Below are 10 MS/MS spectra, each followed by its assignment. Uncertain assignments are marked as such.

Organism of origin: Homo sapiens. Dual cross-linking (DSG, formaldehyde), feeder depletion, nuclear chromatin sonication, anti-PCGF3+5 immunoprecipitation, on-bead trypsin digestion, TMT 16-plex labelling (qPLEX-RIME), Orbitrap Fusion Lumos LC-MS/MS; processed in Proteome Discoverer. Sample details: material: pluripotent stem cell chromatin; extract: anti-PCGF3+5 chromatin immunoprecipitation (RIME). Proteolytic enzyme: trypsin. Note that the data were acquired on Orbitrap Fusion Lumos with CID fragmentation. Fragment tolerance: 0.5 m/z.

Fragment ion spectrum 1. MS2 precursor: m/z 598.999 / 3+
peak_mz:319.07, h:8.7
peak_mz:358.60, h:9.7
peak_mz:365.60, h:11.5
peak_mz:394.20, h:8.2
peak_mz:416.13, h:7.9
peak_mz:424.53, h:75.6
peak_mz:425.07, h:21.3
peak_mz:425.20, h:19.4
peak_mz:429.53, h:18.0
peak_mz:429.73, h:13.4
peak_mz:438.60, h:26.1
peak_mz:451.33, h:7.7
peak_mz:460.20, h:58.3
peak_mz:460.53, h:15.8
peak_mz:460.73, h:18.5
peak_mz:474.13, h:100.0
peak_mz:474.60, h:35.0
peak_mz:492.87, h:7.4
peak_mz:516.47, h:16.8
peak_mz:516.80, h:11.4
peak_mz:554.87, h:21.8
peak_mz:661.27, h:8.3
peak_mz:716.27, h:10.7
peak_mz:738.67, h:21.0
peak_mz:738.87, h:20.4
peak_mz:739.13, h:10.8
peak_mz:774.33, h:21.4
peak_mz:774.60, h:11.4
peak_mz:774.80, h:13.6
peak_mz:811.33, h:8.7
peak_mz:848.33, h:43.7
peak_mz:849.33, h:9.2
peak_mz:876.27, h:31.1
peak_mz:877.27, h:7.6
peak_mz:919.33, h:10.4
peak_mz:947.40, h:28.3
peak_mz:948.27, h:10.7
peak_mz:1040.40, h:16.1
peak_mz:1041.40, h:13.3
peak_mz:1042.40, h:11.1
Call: [TMTpro]-LNESQAPK[TMTpro]ADN (prob. 0.99)
Annotation: y3+ (319.07), y5++ (424.53), b5-H2O++ (429.73), b5++ (438.60), y6-H2O++ (451.33), y6++ (460.20), b6++ (474.13), b3+ (661.27), b8++ (738.87), b9++ (774.33), y5+ (848.33), y5+ isotope (849.33), b5+ (876.27), b5+ isotope (877.27), y6+ (919.33), b6+ (947.40), b6+ isotope (948.27)

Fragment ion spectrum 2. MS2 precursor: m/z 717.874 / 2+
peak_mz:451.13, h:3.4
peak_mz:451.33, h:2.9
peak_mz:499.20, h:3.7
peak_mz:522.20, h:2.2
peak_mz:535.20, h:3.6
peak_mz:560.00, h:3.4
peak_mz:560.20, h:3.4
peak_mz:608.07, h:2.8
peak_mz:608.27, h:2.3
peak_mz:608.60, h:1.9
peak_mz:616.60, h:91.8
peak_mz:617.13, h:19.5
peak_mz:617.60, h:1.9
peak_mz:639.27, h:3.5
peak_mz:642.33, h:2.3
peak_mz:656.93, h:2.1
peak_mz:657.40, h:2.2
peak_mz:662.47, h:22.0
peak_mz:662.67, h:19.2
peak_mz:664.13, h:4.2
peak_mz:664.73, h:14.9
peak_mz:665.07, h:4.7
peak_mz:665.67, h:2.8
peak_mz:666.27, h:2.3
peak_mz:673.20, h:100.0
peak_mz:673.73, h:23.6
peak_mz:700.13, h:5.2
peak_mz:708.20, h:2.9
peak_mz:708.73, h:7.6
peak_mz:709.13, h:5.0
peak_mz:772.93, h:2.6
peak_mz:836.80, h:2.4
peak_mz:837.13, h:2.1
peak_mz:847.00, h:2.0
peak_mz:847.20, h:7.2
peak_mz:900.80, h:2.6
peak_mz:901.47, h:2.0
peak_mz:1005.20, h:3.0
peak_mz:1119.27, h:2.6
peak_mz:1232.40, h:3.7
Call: [TMTpro]-DDPSQSANLLA (prob. 0.80) or none of these (prob. 0.20)
Annotation: b2+ (535.20), parent-H2O++ (708.73), b5+ (847.20), b7+ (1005.20), b8+ (1119.27), b9+ (1232.40)

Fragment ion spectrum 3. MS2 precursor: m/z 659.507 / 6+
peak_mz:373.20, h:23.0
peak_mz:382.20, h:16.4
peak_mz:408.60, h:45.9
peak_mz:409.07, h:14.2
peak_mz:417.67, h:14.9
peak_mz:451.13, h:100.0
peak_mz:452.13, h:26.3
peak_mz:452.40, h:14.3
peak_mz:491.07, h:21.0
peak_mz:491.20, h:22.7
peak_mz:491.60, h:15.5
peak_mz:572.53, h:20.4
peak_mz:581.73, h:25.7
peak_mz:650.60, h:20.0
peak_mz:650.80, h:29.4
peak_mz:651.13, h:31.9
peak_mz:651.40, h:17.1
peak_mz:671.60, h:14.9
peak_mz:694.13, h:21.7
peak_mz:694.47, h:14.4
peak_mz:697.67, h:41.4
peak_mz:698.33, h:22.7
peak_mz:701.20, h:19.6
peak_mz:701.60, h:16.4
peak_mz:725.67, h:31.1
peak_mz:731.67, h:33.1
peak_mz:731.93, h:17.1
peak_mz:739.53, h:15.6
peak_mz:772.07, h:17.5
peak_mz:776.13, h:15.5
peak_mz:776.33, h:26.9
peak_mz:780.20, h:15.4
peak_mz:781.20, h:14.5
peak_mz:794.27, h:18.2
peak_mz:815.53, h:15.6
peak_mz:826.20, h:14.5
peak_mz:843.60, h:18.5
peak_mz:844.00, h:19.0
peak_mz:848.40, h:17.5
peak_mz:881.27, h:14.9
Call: [TMTpro]-DQQSAFYEILNM[Oxidation]PNLNEEQRN[Deamidated]GFIQSLK[TMTpro] (prob. 0.20) or [TMTpro]-DQQSAFYEILNM[Oxidation]PNLNEEQRNGFIQ[Deamidated]SLK[TMTpro] (prob. 0.05) or [TMTpro]-DQQSAFYEILN[Deamidated]M[Oxidation]PNLNEEQRNGFIQSLK[TMTpro] (prob. 0.05) or none of these (prob. 0.70)
The fragments leave the site open.
Annotation (top candidate): y1+ (451.13), y1+ isotope (452.13), y3+ (651.13), y16+++ (731.67)

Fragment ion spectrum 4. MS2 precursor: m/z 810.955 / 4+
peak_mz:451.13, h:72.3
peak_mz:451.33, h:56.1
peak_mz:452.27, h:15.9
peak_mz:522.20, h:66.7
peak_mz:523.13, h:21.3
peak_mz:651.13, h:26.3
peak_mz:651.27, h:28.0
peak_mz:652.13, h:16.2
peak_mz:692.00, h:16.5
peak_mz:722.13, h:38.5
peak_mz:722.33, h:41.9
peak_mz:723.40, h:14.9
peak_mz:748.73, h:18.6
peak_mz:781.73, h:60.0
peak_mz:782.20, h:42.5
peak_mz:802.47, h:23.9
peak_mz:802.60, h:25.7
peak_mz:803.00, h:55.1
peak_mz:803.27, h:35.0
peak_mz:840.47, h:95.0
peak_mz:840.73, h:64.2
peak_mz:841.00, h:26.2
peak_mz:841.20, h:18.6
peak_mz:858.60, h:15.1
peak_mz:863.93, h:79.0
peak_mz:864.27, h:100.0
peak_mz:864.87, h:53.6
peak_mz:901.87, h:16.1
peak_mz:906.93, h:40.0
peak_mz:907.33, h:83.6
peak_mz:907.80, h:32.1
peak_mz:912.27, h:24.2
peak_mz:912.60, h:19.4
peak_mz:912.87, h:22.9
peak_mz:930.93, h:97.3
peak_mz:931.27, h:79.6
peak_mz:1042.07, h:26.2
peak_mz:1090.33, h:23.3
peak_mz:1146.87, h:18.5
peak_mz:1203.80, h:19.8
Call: [TMTpro]-NGFIQSLK[TMTpro]DDPSQS[Dehydrated]ANLLAEAK[TMTpro] (prob. 0.40) or [TMTpro]-NGFIQSLK[TMTpro]DDPS[Dehydrated]QSANLLAEAK[TMTpro] (prob. 0.40) or none of these (prob. 0.20)
The fragments leave the site open.
Annotation (top candidate): y1+ (451.13), y2+ (522.20), y2+ isotope (523.13), y3+ (651.27), y4+ (722.33), y4+ isotope (723.40), b8++ or y12-H2O++ (748.73), b10++ or y14-H2O++ (863.93), b5+ (864.27), b11++ (912.27), b15++ (1090.33), b16++ (1146.87), b17++ (1203.80)

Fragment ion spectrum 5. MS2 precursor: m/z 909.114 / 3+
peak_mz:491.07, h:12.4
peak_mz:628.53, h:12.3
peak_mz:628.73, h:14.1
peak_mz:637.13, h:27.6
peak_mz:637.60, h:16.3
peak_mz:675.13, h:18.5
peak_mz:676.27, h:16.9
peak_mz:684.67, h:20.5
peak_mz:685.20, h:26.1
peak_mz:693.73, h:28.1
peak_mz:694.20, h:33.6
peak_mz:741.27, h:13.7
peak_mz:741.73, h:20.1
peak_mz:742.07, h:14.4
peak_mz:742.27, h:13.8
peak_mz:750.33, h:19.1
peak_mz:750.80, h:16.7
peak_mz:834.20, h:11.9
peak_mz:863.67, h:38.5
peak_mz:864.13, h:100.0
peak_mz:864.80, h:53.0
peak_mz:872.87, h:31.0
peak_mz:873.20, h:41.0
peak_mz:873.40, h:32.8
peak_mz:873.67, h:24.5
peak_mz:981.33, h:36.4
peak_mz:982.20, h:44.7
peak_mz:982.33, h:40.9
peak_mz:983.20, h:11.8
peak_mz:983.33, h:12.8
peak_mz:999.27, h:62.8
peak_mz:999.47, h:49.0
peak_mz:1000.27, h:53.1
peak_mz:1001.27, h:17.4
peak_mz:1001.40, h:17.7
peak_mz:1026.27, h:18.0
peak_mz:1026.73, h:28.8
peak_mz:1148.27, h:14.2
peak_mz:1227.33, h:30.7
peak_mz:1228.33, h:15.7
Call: [TMTpro]-DQQSAFYE[Dehydrated]ILNMPNLNEEQR (prob. 0.35) or none of these (prob. 0.65)
Annotation: y5+ (675.13), b10++ (741.73), b5+ (834.20), b12++ (864.13), y14++ (873.20), b6+ (981.33), y16++ (982.20), y8+ (999.27), b15++ (1026.27)

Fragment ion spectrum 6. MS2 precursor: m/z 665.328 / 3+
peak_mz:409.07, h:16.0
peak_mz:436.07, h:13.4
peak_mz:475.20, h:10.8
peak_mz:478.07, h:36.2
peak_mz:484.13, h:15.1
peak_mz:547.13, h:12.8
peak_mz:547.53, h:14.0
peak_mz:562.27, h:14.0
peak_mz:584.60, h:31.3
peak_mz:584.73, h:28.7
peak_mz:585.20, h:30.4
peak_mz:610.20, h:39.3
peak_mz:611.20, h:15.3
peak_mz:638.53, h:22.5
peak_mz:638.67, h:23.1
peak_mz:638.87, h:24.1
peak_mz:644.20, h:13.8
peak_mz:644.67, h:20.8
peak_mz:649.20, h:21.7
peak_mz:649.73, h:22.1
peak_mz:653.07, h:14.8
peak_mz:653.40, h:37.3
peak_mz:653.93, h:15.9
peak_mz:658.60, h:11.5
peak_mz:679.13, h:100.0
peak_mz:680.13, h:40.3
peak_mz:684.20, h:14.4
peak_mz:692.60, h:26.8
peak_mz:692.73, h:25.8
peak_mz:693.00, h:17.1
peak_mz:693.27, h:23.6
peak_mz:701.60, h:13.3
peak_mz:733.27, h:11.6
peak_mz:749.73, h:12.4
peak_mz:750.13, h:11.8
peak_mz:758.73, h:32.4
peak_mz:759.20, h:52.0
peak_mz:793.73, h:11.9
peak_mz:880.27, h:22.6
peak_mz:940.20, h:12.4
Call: [TMTpro]-GSLGGGFSSGGFS[Dehydrated]GGSFSR (prob. 0.30) or none of these (prob. 0.70)
Annotation: y3+ (409.07), b3+ (562.27), b11++ (584.60), y6+ (610.20), y6+ isotope (611.20), y7+ (679.13), y7+ isotope (680.13), b13++ (692.73), b6+ (733.27), b15++ (749.73), b7+ (880.27), y10+ (940.20)

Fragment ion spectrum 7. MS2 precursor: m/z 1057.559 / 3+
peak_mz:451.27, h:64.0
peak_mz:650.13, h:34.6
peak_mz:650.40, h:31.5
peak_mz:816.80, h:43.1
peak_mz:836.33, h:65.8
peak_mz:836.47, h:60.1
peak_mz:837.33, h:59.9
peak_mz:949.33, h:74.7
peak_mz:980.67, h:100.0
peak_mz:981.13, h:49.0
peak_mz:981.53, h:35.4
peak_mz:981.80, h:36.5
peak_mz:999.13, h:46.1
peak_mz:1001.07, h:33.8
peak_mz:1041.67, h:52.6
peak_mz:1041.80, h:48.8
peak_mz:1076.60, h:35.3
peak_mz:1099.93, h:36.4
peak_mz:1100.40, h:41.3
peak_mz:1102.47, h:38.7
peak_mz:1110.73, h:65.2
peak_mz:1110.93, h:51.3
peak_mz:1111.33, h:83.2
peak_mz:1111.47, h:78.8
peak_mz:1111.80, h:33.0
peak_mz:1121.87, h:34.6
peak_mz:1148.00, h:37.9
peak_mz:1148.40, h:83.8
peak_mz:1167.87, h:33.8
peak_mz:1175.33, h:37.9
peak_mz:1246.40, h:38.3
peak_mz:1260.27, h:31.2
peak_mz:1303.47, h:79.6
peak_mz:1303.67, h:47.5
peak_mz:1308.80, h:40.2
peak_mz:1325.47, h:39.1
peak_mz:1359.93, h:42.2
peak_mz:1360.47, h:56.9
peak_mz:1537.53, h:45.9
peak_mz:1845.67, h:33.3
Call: [TMTpro]-N[Deamidated]GFIQSLK[Glutaryl]DDPSQSANVLGEAQK[TMTpro] selected as M+1 (prob. 0.35) or none of these (prob. 0.65)
Annotation: y1+ (451.27), y3+ (650.13), y13++ (816.80), y5+ (836.33), y6+ (949.33), b17++ (1111.33), b18++ (1167.87), b22++ (1360.47), b10+ (1537.53)

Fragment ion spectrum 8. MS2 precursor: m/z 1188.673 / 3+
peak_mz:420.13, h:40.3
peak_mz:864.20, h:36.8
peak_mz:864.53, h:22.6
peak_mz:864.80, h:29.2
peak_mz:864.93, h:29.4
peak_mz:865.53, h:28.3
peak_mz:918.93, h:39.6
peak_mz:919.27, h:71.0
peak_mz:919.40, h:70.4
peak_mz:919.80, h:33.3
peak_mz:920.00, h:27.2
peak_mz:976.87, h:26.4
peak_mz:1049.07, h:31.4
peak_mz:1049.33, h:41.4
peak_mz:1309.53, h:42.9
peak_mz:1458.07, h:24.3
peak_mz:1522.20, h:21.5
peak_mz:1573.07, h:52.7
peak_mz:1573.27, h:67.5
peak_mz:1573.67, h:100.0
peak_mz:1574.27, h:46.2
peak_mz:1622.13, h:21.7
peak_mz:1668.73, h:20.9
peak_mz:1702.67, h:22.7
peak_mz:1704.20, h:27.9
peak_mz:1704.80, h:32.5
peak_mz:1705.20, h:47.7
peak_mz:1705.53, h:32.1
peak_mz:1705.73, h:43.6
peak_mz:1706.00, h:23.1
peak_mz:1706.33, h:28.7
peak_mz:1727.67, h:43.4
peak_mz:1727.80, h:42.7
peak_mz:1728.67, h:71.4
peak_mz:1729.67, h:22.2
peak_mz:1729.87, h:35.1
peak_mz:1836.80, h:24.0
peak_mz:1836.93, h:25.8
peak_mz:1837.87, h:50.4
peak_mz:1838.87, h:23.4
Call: [TMTpro]-MWLPWALLLLWVPASTSMTPASITAAK[TMTpro] (prob. 0.35) or none of these (prob. 0.65)
Annotation: b11++ (864.80), y16++ (919.27), b25++ (1522.20), b11+ (1727.80), y16+ (1836.93)

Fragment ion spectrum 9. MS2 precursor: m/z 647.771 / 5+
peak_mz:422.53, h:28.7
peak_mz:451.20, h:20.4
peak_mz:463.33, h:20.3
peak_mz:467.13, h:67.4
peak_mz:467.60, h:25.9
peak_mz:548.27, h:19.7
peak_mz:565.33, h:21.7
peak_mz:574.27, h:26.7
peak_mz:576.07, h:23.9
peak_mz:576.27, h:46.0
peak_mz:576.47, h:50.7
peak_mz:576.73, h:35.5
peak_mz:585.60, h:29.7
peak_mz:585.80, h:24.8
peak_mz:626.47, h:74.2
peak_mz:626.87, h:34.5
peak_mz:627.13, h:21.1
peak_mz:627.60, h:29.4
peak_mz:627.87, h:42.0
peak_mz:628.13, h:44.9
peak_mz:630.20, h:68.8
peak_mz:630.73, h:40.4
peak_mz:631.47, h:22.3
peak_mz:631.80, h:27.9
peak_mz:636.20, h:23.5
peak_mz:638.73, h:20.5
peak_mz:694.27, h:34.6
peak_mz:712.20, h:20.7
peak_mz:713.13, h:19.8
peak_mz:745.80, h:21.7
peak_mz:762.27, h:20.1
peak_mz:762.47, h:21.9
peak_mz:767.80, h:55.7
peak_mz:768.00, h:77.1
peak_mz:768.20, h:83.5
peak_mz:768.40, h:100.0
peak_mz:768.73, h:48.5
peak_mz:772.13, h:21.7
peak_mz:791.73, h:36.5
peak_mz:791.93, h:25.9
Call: [TMTpro]-LN[Deamidated]DSQAPK[TMTpro]ADAQQNK[TMTpro]FNK[TMTpro] (prob. 0.20) or [TMTpro]-LNDSQAPK[TMTpro]ADAQQN[Deamidated]K[TMTpro]FNK[TMTpro] (prob. 0.10) or [TMTpro]-LNDSQ[Deamidated]APK[TMTpro]ADAQQNK[TMTpro]FNK[TMTpro] (prob. 0.10) or [TMTpro]-LNDSQAPK[TMTpro]ADAQQ[Deamidated]NK[TMTpro]FNK[TMTpro] (prob. 0.05) or none of these (prob. 0.55)
The fragments leave the site open.
Annotation (top candidate): y1+ (451.20), y2+ (565.33), b9++ (768.20), y13+++ (791.73)

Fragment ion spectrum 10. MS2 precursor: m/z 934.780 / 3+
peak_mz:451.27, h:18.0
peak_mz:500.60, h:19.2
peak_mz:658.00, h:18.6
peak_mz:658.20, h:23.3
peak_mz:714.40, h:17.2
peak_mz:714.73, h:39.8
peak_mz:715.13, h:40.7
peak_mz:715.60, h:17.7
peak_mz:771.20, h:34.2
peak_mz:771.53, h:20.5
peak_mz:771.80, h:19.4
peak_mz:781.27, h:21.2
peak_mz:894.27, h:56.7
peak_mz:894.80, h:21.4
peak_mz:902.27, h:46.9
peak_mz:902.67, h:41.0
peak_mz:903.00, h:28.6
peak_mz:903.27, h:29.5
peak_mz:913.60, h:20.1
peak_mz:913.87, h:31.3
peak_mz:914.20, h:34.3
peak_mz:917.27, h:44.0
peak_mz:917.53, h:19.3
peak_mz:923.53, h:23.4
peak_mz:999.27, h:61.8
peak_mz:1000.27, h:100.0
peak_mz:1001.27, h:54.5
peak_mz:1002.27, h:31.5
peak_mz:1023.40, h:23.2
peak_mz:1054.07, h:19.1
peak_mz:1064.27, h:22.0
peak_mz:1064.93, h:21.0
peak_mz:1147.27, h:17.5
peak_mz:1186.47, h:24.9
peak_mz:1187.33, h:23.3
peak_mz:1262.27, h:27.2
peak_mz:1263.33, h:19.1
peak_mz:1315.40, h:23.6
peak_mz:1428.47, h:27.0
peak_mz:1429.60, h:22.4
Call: [TMTpro]-EQQN[Deamidated]AFYEILNM[Oxidation]PNLN[Deamidated]EEQR (prob. 0.15) or [TMTpro]-EQQN[Deamidated]AFYEILNM[Oxidation]PN[Deamidated]LNEEQR (prob. 0.10) or [TMTpro]-EQ[Deamidated]QNAFYEILNM[Oxidation]PNLN[Deamidated]EEQR (prob. 0.05) or [TMTpro]-EQQ[Deamidated]NAFYEILNM[Oxidation]PNLN[Deamidated]EEQR (prob. 0.05) or none of these (prob. 0.65)
The fragments leave the site open.
Annotation (top candidate): y8++ (500.60), y5-H2O+ or b8++ (658.00), b9++ (714.73), b10++ (771.20), b12++ (902.27), y7+ (903.00), y16++ (999.27), y8+ (1000.27), y8+ isotope (1001.27), b6+ (1023.40), b15++ (1064.27), y9+ (1147.27), b7+ (1186.47), b7+ isotope (1187.33), b8+ (1315.40), b9+ (1428.47), b9+ isotope (1429.60)